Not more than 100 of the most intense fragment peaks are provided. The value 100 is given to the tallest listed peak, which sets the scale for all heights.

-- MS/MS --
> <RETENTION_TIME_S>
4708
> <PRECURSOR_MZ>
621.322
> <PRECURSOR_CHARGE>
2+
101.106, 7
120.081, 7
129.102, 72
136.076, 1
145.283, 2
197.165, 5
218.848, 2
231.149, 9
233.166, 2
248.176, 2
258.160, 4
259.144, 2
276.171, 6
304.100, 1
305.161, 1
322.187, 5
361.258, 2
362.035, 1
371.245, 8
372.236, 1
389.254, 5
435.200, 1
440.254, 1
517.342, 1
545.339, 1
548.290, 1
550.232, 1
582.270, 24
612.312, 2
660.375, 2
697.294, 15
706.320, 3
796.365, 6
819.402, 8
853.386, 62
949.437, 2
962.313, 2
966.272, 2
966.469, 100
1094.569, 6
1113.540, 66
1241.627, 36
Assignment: KFLGVDMERF
Probability: 0.99
Calculated monoisotopic mass: 1240.6274 Da
Explained intensity: 75%
Cleavages seen: 7 of 9
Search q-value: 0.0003
Source protein: Ras GTPase-activating-like protein IQGAP3 (IQGAP3, Q86VI3)
Location: 1580-1589
Fragment matches:
y2 +RF	322.187
y4 +ME	582.270
y5 +D	697.294
y6 +V	796.365
y7 +G	853.386
y8 +L	966.469
y9 +F	1113.540
b2 +KF	276.171
b3 +L	389.254
b5 +GV	545.339
b6 +D	660.375
y2-NH3	305.161
y8-NH3	949.437
b2-H2O	258.160
b2-NH3	259.144
b3-H2O	371.245
a1	101.106
a2	248.176
a3	361.258
precursor-H2O(2+)	612.312
precursor	1241.627
imm. F	120.081

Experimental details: The sample is from Homo sapiens. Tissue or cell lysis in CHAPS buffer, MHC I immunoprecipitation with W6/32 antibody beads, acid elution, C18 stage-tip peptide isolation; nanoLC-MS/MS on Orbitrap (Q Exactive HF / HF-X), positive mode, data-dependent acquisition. Experimental condition: extract: MHC class I immunoprecipitated peptides. Digestion: none; peptides measured without protease treatment.